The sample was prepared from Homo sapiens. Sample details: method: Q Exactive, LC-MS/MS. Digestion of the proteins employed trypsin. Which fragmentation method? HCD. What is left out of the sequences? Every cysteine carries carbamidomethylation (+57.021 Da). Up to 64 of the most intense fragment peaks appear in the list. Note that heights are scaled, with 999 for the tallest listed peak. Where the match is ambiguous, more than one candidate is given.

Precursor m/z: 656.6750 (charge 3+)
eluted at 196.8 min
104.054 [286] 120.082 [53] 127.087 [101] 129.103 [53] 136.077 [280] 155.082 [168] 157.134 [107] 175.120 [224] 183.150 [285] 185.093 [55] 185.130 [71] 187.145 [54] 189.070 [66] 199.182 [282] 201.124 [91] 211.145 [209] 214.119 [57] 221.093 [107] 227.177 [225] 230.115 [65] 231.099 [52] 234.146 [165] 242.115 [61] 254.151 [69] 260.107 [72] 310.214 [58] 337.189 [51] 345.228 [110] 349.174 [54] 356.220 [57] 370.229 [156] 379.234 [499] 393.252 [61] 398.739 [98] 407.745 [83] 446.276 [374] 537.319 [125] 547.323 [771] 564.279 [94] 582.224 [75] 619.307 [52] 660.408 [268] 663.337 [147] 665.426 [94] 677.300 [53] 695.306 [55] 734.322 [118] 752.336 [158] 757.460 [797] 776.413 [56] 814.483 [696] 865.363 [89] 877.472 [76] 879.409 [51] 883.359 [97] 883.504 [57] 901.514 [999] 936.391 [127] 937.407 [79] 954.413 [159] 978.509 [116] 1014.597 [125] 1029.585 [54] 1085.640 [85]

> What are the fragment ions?
175.120 y1; 345.228 y3; 446.276 y4; 547.323 y5; 660.408 y6; 757.460 y7; 379.234 y7++; 814.483 y8; 407.745 y8++; 901.514 y9; 1014.597 y10; 1085.640 y11; 221.093 b2; 582.224 b5; 695.306 b6; 752.336 b7; 954.413 b9; 370.229 y7-H2O++; 398.739 y8-H2O++; 883.504 y9-H2O; 677.300 b6-H2O; 734.322 b7-H2O; 865.363 b8-H2O; 936.391 b9-H2O; 127.087 int(GP-CO); 155.082 int(GP); 157.134 int(AL-CO); 183.150 int(PL-CO); 185.130 int(AL); 189.070 int(GM); 201.124 int(LS); 211.145 int(PL); 231.099 int(TE); 242.115 int(SGP); 260.107 int(GMA); 104.054 immonium M; 136.077 immonium Y

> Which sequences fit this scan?
1. YGMTEIGMALSGPLTTAVR - 99%

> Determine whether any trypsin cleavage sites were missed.
No site was missed.